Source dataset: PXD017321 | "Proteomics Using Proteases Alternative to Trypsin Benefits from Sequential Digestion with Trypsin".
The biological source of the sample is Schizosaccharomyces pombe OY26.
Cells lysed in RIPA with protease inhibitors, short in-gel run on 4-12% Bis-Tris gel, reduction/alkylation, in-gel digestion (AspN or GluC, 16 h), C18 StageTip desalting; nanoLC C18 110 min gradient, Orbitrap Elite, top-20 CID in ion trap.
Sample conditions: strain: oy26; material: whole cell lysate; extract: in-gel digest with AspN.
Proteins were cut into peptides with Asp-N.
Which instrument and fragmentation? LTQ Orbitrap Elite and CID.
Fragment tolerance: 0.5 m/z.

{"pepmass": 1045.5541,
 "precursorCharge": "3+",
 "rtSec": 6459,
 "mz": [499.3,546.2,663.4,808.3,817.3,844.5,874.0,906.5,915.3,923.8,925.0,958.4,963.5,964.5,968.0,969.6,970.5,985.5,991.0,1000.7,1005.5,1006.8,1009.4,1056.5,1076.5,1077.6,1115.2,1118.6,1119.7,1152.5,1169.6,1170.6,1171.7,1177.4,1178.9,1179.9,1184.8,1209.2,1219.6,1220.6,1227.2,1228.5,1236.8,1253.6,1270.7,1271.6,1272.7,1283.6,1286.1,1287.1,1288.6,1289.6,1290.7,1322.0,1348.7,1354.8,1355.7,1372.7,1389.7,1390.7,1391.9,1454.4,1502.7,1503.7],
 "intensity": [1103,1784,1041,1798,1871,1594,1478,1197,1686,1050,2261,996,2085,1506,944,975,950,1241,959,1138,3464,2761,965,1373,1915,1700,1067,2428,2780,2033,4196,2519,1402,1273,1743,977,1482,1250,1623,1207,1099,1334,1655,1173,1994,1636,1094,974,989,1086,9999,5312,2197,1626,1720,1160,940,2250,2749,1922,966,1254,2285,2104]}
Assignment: DIYTAVDKVLTEGKVLTPDLGGKSGTNEIT
Confidence: firm
Formula: C137H228N34O49; Theoretical neutral mass: 3133.6394 Da; Explained intensity: 44%; Backbone bonds with an ion: 11 of 29; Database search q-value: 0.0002; Protein match: Homoisocitrate dehydrogenase (lys12, O14104); Residues the ladder does not order: D1-A5, D7-V9, G13-V15, P18-D19, G21-T30
Peak annotations: b(6) = 663.4 | y(9) or b(8) = 906.5 | y(10) = 963.5 | y(10) M+1 = 964.5 | b(9) = 1005.5 | y(11) = 1076.5 | y(22)++ or b(21)++ = 1115.2 | b(10) = 1118.6 | b(11) = 1219.6 | b(11) M+1 = 1220.6 | y(24)++ = 1236.8 | y(13)-H2O or b(25)-H2O++ = 1270.7 | y(25)++ = 1286.1 | y(13) = 1288.6 | y(13) M+1 = 1289.6 | b(12) = 1348.7 | y(14)-NH3 or y(27)++ = 1372.7 | y(14) = 1389.7 | y(14) M+1 = 1390.7 | y(15) = 1502.7 | y(15) M+1 = 1503.7